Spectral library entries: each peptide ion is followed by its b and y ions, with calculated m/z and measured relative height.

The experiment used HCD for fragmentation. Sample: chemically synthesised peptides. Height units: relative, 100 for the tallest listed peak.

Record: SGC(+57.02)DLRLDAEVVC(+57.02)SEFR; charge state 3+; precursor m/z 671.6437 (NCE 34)
• 145.061[21] b2
• 175.119[41] y1
• 226.119[8] y3++
• 305.091[5] b3
• 322.187[30] y2
• 349.650[8] y5++
• 399.184[4] y6++
• 451.230[11] y3
• 459.211[5] b8++
• 494.729[4] b9++
• 538.262[32] y4
• 559.251[8] b10++
• 689.304[6] b6
• 698.293[100] y5
• 797.361[72] y6
• 802.388[4] b7
• 854.920[18] y14++
• 896.429[20] y7
• 917.415[28] b8
• 934.935[5] y15++
• 988.452[15] b9
• 1025.472[5] y8
• 1096.509[4] y9
• 1117.494[68] b10
• 1216.563[16] b11
• 1315.631[5] b12

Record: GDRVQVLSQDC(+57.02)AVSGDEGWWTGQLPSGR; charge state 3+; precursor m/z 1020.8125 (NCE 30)
• 175.119[10] y1
• 232.140[4] y2
• 319.172[5] y3
• 329.157[3] b3
• 416.225[100] y4
• 428.238[3] b8++
• 529.309[27] y5
• 549.781[3] b10++
• 556.284[9] b5
• 655.352[16] b6
• 657.368[8] y6
• 714.389[39] y7
• 768.436[31] b7
• 815.437[44] y8
• 855.468[7] b8
• 983.527[7] b9
• 1001.516[44] y9
• 1098.554[14] b10
• 1187.596[9] y10
• 1203.543[4] y22++
• 1244.617[17] y11
• 1258.584[3] b11
• 1329.622[7] b12
• 1373.660[8] y12
• 1428.690[13] b13
• 1515.722[4] b14
• 1545.708[6] y14
• 1632.740[14] y15

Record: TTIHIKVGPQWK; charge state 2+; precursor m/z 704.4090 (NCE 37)
• 147.113[100] y1
• 203.103[34] b2
• 333.192[57] y2
• 453.246[94] b4
• 538.317[17] b10++
• 546.819[34] y9++
• 558.303[44] y4
• 566.330[25] b5
• 603.361[20] y10++
• 615.325[48] y5
• 694.425[17] b6
• 714.393[54] y6
• 842.488[96] y7
• 955.572[45] y8
• 1092.631[23] y9

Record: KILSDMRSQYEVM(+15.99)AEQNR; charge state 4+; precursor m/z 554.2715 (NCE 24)
• 175.119[9] y1
• 289.162[4] y2
• 309.154[5] y5++
• 382.671[21] y6++
• 417.220[27] y3
• 432.206[12] y7++
• 451.227[8] b11+++
• 484.250[7] b12+++
• 530.284[13] b9++
• 533.262[29] b13+++
• 546.263[29] y4
• 557.329[7] b5
• 611.816[27] b10++
• 617.300[63] y5
• 676.337[100] b11++
• 725.872[84] b12++
• 764.336[23] y6
• 799.389[16] b13++
• 834.908[9] b14++
• 863.404[4] y7

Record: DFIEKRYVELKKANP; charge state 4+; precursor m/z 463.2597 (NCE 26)
• 116.071[59] y1
• 263.103[14] b2
• 335.716[16] y6++
• 376.187[4] b3
• 429.246[2] y4
• 449.270[11] y11+++
• 492.284[17] y12+++
• 505.229[2] b4
• 517.296[2] b12+++
• 529.979[100] y13+++
• 540.975[9] b13+++
• 578.989[58] b14+++
• 579.002[58] y14+++
• 590.803[11] b9++
• 633.324[1] b5
• 647.346[1] b10++
• 673.401[2] y11++
• 737.922[9] y12++
• 775.440[1] b12++
• 810.959[2] b13++

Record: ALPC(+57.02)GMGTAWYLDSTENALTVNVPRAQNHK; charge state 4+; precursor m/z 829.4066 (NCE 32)
• 147.113[34] y1
• 185.128[44] b2
• 282.181[13] b3
• 284.172[23] y2
• 355.197[11] y9+++
• 581.826[26] y10++
• 630.274[19] b6
• 632.349[74] y11++
• 688.891[94] y12++
• 724.410[55] y13++
• 753.411[13] y6
• 781.432[96] y14++
• 845.953[76] y15++
• 850.464[65] y7
• 859.380[24] b9
• 896.477[41] y16++
• 939.993[47] y17++
• 997.506[100] y18++
• 1054.048[44] y19++
• 1063.576[43] y9
• 1135.580[19] y20++
• 1162.644[24] y10
• 1208.523[18] b11
• 1263.692[31] y11

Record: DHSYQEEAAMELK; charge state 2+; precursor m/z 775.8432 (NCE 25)
• 147.113[11] y1
• 253.093[100] b2
• 260.197[26] y2
• 340.125[26] b3
• 389.239[10] y3
• 480.688[4] b8++
• 503.188[7] b4
• 516.207[5] b9++
• 520.280[9] y4
• 591.317[8] y5
• 631.247[9] b5
• 646.248[6] b11++
• 662.354[9] y6
• 718.330[30] y12++
• 760.290[7] b6
• 791.397[12] y7
• 889.332[8] b7
• 920.439[16] y8
• 960.369[9] b8
• 1031.406[11] b9
• 1048.498[27] y9
• 1162.447[9] b10
• 1211.561[39] y10
• 1291.490[33] b11
• 1298.593[93] y11
• 1404.574[11] b12